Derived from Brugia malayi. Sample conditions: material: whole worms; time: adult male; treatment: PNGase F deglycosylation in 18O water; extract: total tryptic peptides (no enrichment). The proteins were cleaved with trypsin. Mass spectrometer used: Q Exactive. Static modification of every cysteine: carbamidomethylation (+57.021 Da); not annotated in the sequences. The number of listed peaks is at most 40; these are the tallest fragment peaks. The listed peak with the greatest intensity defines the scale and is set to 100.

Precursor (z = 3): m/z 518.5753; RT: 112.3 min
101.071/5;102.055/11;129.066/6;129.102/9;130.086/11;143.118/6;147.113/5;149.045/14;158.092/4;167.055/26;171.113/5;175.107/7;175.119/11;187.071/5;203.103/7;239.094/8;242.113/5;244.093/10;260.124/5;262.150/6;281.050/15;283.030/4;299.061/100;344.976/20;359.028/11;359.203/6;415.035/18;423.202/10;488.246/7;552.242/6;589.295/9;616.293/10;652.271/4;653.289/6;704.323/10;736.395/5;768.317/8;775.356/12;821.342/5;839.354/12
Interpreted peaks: 102.06 imm(E), 158.09 y1-NH3, 175.11 a2, 175.12 y1, 203.10 b2, 242.11 b3-H2O, 260.12 b3, 359.20 y3-CH4SO, 423.20 y3, 488.25 y4-CH4SO, 552.24 y4, 589.30 y5-CH4SO, 616.29 b6, 653.29 y5, 704.32 y6-CH4SO, 768.32 y6, 775.36 y7-CH4SO, 821.34 y7-H2O, 839.35 y7
Candidates, best first:
1) TTGINEVADTETM(ox)R, probability 0.99
Chemical formula: C61H104N18O27S | Theoretical neutral mass: 1552.7039 Da | Mass error: +0.1 ppm | Intensity explained: 34% | Backbone bonds with an ion: 9 of 13 | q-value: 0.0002